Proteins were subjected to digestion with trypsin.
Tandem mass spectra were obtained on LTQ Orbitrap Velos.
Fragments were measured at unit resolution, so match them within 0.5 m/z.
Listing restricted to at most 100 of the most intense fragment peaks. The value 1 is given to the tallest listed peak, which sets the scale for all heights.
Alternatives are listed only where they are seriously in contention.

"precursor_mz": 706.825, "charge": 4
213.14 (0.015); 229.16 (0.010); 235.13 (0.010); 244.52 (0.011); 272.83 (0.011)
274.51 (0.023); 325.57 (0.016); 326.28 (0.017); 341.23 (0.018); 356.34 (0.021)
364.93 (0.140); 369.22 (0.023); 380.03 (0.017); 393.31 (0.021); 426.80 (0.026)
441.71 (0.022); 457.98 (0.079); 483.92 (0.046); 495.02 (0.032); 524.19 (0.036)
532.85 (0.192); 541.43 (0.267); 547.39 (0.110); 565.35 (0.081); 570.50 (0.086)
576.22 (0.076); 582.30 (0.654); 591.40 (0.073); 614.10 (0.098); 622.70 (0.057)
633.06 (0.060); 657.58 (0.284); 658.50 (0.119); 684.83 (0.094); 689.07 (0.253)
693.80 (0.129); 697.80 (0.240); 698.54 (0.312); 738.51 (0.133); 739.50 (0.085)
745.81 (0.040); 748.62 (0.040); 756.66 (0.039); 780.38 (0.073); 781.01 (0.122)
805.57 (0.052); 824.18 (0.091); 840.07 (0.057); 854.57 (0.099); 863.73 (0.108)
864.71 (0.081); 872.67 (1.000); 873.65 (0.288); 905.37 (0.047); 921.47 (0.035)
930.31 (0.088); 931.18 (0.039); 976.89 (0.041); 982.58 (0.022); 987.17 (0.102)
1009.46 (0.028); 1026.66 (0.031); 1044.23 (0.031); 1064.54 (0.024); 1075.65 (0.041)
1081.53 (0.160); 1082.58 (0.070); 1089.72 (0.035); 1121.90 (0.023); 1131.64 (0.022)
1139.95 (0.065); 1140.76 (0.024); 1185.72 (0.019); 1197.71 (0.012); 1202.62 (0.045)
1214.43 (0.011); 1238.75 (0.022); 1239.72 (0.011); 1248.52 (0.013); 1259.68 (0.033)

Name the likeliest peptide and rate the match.
SRTDMFNNDPSFVSSPHSTGIPGSMR
Confidence in the match: almost certain, 99%
Runners-up: none found

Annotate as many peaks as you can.
y3 at 393.31, b7++ at 426.80, b8++ at 483.92, b9++ at 541.43, y5 at 547.39, y11++ at 570.50, y17+++ at 582.30, b5 at 591.40, y12++ at 614.10, y13++ at 657.58, b6 at 738.51, b13++ at 756.66, y15++ at 780.38, y16++ at 824.18, y17-H2O++ at 863.73, y17++ at 872.67, y18++ at 930.31, y19++ at 987.17, y20++ at 1044.23, b9-NH3 at 1064.54, b9 at 1081.53, b9 isotope at 1082.58